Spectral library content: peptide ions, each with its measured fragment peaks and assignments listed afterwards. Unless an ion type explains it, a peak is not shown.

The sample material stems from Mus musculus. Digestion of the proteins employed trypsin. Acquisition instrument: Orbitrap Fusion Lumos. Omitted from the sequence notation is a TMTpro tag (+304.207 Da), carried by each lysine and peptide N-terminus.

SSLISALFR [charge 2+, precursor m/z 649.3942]
Mz = 120.081, abundance = 91, ann = immonium F
Mz = 158.092, abundance = 16, ann = y1-17
Mz = 175.118, abundance = 100, ann = y1
Mz = 305.161, abundance = 24, ann = y2-17
Mz = 305.214, abundance = 68, ann = tag ion
Mz = 322.187, abundance = 14, ann = y2
Mz = 392.248, abundance = 27, ann = b1
Mz = 592.362, abundance = 61, ann = b3
Mz = 705.445, abundance = 42, ann = b4
Mz = 774.470, abundance = 23, ann = b5-18
Mz = 792.481, abundance = 41, ann = b5
Mz = 845.503, abundance = 25, ann = b6-18
Mz = 863.513, abundance = 63, ann = b6
Mz = 906.541, abundance = 27, ann = y8
Mz = 976.598, abundance = 44, ann = b7
Confidence: confident, 99%

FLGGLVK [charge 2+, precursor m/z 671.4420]
Mz = 120.081, abundance = 5, ann = immonium F
Mz = 305.214, abundance = 37, ann = tag ion
Mz = 424.288, abundance = 28, ann = a1
Mz = 451.320, abundance = 100, ann = y1
Mz = 537.372, abundance = 11, ann = a2
Mz = 550.389, abundance = 30, ann = y2
Mz = 565.368, abundance = 41, ann = b2
Mz = 622.388, abundance = 18, ann = b3
Mz = 662.434, abundance = 5, ann = p-18^2+
Mz = 663.470, abundance = 12, ann = y3
Mz = 679.410, abundance = 26, ann = b4
Mz = 720.496, abundance = 14, ann = y4
Mz = 764.500, abundance = 22, ann = a5
Mz = 777.516, abundance = 47, ann = y5
Mz = 792.493, abundance = 48, ann = b5
Mz = 890.599, abundance = 36, ann = y6
Mz = 891.565, abundance = 47, ann = b6
Confidence: confident, 99%